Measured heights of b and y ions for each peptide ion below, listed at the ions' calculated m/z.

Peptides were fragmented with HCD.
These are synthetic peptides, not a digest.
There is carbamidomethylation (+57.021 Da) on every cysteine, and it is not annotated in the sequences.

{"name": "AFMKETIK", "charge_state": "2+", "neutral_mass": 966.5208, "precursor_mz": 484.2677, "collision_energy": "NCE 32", "Mz": [147.113, 219.113, 260.197, 361.245, 375.215, 448.749, 490.287, 618.382, 708.339, 749.423], "abundance": [100, 22, 15, 11, 13, 24, 15, 22, 10, 37], "label": ["y1", "b2", "y2", "y3", "y6^2", "y7^2", "y4", "y5", "b6", "y6"]}

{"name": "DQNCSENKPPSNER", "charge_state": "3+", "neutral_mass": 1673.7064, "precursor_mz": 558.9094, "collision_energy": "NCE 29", "Mz": [244.093, 350.175, 358.136, 414.222, 471.244, 535.765, 579.281, 602.289, 659.296, 699.342, 716.318], "abundance": [34, 39, 7, 6, 12, 7, 32, 21, 17, 40, 100], "label": ["b2", "y6^2", "b3", "y7^2", "y8^2", "y9^2", "y10^2", "y5", "y11^2", "y6", "y12^2"]}

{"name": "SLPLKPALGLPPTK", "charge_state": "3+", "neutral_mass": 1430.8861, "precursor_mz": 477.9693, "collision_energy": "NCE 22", "Mz": [147.113, 201.123, 221.637, 248.160, 278.179, 298.176, 345.213, 363.231, 411.260, 442.266, 447.276, 511.324, 555.350, 567.866, 612.372, 616.392, 707.445, 725.456, 820.529, 877.551, 893.545, 990.635, 1021.640], "abundance": [1, 15, 1, 1, 1, 1, 1, 1, 94, 10, 1, 5, 1, 2, 4, 100, 1, 1, 1, 1, 8, 1, 1], "label": ["y1", "b2", "y4^2", "y2", "y5^2", "b3", "y3", "y7^2", "b4", "y4", "y9^2", "y10^2", "y5", "y11^2", "y6", "y12^2", "b7", "y7", "b8", "b9", "y9", "b10", "y10"]}

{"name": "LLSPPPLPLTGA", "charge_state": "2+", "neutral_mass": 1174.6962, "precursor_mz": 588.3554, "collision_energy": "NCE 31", "Mz": [147.076, 227.175, 248.124, 314.207, 458.261, 718.450, 765.451, 862.503, 928.587], "abundance": [60, 73, 54, 26, 100, 67, 32, 39, 21], "label": ["y2", "b2", "y3", "b3", "y5", "b7", "y8", "y9", "b9"]}